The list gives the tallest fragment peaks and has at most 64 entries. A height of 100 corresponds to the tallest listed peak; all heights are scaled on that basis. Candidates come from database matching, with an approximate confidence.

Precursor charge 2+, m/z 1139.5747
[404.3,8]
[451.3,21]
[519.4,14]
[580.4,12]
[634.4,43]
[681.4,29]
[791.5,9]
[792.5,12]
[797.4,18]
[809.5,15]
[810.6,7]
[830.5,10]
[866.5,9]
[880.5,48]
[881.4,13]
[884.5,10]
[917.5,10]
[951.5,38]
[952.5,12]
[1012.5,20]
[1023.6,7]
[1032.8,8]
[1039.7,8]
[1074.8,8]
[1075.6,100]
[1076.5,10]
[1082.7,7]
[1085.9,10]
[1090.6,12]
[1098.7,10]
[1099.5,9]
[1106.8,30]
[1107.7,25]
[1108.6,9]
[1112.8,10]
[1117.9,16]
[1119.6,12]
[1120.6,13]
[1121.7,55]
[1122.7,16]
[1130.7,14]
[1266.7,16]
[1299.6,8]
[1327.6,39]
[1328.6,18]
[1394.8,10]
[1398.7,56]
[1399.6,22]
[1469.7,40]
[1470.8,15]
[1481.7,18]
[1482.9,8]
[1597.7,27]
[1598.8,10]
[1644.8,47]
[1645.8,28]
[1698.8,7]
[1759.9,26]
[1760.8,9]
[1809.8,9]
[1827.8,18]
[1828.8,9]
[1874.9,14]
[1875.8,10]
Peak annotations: {"y1": 451.3, "y2": 580.4, "y3": 681.4, "y4": 809.5, "y5": 880.5, "y6": 951.5, "y8": 1266.7, "y9": 1394.8, "y10": 1481.7, "y11": 1644.8, "y12": 1759.9, "y13": 1874.9, "b1": 404.3, "b2": 519.4, "b3": 634.4, "b4": 797.4, "b5": 884.5, "b6": 1012.5, "b8": 1327.6, "b9": 1398.7, "b10": 1469.7, "b11": 1597.7, "b12": 1698.8, "b13": 1827.8, "y4-H2O": 791.5, "y4-NH3": 792.5, "y7-H2O": 1119.6, "y7-NH3": 1120.6, "b5-H2O": 866.5, "b13-H2O": 1809.8, "a8": 1299.6, "precursor-H2O 2+": 1130.7, "y4 isotope": 810.6, "y5 isotope": 881.4, "y6 isotope": 952.5, "b8 isotope": 1328.6, "b9 isotope": 1399.6, "b10 isotope": 1470.8, "y10 isotope": 1482.9, "b11 isotope": 1598.8, "y11 isotope": 1645.8, "y12 isotope": 1760.8, "b13 isotope": 1828.8, "y13 isotope": 1875.8}
Interpretation: [TMTpro]-VDDYSQEWAAQTEK[TMTpro]
Conf.: firm, 99%
Modified residues: a TMTpro tag on the N-terminus and a TMTpro tag on K14 | Elemental formula: C88[13C]14H154N20[15N]4O34 | Calculated mass: 2277.1410 Da | Precursor error: -2.7 ppm | Share of listed intensity explained: 69% | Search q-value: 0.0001 | From protein: DNA-directed RNA polymerase I subunit RPA1 (POLR1A, O95602) | Protein's organism: Homo sapiens | Observed mass: 2277.135 Da | Order not fixed by the main ion series: E7-W8

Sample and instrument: Sample from Homo sapiens. Sample conditions: strain: HEK293T; material: cultured cells; extract: AHA-labelled newly synthesized proteins, streptavidin enrichment. Digested with trypsin. Which instrument and fragmentation? Orbitrap Fusion Lumos and CID. Fragments were measured at unit resolution, so match them within 0.5 m/z.